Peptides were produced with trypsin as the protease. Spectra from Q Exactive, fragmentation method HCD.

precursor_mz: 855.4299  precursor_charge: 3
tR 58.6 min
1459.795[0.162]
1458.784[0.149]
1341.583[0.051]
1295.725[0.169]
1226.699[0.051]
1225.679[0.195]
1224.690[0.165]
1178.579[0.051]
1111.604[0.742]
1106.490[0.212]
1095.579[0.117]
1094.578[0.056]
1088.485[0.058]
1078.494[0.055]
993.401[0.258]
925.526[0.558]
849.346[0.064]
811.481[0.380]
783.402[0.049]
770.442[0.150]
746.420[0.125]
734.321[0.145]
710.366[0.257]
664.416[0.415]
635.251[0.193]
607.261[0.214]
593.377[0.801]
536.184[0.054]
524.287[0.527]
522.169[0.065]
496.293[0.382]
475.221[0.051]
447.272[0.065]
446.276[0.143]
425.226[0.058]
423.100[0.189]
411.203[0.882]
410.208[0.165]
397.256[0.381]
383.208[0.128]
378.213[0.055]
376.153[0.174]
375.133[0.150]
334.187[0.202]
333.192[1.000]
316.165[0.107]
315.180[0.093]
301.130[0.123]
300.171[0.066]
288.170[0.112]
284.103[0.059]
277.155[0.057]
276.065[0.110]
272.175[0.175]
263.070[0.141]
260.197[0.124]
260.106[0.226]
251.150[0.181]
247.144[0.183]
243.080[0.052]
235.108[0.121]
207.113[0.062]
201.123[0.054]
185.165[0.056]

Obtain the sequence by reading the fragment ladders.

Since the precursor at m/z 855.4299 has charge 3+, its neutral mass is 2563.268 Da.

Here is the y series, read from the C-terminus and starting from water plus a proton (19.018):
y2 260.197: +241.179 = a gap consistent with K + L/I
y3 397.256: +137.059 = H
y5 593.377: +196.121 = a gap consistent with P + V
y6 664.416: +71.039 = A
y7 811.481: +147.065 = F
y8 925.526: +114.045 = N
y9 1111.604: +186.078 = W
y10 1224.690: +113.086 = L/I
y11 1295.725: +71.035 = A
y12 1458.784: +163.059 = Y
Whole peptide (MH+) minus the last y ion: 1105.49 = an unresolved gap

b-ion ladder, read starting at the N-terminus, from a single proton (1.007):
b2 260.106: +259.099 = a gap consistent with C(+57.02) + V, or M + Q
b3 375.133: +115.027 = D
b4 522.169: +147.036 = M(+15.99)
b5 635.251: +113.082 = L/I
b6 734.321: +99.070 = V
b7 849.346: +115.025 = D
b9 993.401: +144.055 = a gap consistent with G + S
b10 1106.490: +113.089 = L/I

That gives [259.099 Da]DM[+15.9949]LVD[144.055 Da]LYALWNFA[196.121 Da]H[241.179 Da]; these steps do not settle the rest. Leu and Ile weigh the same, so both are written L.

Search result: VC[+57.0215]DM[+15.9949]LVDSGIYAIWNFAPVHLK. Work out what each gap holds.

259.099: VC[+57.0215], 259.099 by calculation
144.055: SG, 144.053 by calculation
196.121: PV, 196.121 by calculation
241.179: LK, 241.179 by calculation
The peptide's calculated mass is 2563.260 Da.

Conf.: confident, 99%
Peak labels: 207.113 [YA-CO internal]; 235.108 [YA internal]; 251.150 [HL internal]; 260.106 [b2]; 260.197 [y2]; 263.070 [DM[+15.9949] internal]; 272.175 [IW-CO internal]; 276.065 [C[+57.0215]D internal]; 277.155 [IY internal]; 300.171 [IW internal]; 301.130 [WN internal]; 316.165 [FAP internal]; 334.187 [PVH internal]; 375.133 [b3]; 376.153 [DM[+15.9949]L internal]; 397.256 [y3]; 423.100 [C[+57.0215]DM[+15.9949] internal]; 447.272 [PVHL internal]; 475.221 [DM[+15.9949]LV internal]; 522.169 [b4]; 536.184 [C[+57.0215]DM[+15.9949]L internal]; 593.377 [y5]; 607.261 [a5]; 635.251 [b5]; 664.416 [y6]; 734.321 [b6]; 811.481 [y7]; 849.346 [b7]; 925.526 [y8]; 993.401 [b9]; 1078.494 [a10]; 1088.485 [b10-H2O]; 1094.578 [y9-NH3]; 1095.579 [y19^2]; 1106.490 [b10]; 1111.604 [y9]; 1224.690 [y10]; 1295.725 [y11]; 1458.784 [y12]; 1459.795 [y12+i]